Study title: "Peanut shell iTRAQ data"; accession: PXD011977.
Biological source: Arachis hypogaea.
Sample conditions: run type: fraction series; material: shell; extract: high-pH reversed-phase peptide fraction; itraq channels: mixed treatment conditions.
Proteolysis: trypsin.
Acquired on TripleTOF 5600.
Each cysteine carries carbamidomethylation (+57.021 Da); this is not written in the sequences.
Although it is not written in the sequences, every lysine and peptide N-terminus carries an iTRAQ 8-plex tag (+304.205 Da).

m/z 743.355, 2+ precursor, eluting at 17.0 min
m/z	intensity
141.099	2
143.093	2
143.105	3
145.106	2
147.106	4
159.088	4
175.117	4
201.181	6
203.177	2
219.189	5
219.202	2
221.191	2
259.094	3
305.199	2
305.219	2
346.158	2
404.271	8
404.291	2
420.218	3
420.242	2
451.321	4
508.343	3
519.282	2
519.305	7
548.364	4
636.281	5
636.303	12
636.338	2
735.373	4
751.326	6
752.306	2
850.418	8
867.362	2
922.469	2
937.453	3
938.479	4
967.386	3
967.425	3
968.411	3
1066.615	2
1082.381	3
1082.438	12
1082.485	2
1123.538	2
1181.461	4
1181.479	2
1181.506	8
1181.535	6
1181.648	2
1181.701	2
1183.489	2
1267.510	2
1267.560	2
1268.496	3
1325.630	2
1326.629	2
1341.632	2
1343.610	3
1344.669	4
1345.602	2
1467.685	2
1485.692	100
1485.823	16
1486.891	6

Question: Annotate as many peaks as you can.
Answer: [(175.117, "y1"), (636.303, "y5"), (751.326, "y6"), (967.386, "y8"), (1082.438, "y9"), (404.291, "b1"), (519.305, "b2"), (735.373, "b4"), (850.418, "b5"), (937.453, "b6"), (1123.538, "b7"), (346.158, "y3-NH3")]

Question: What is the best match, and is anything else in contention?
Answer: VDTDDSWMGR, very strong, 99%

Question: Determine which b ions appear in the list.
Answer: b1, b2, b4, b5, b6 and b7.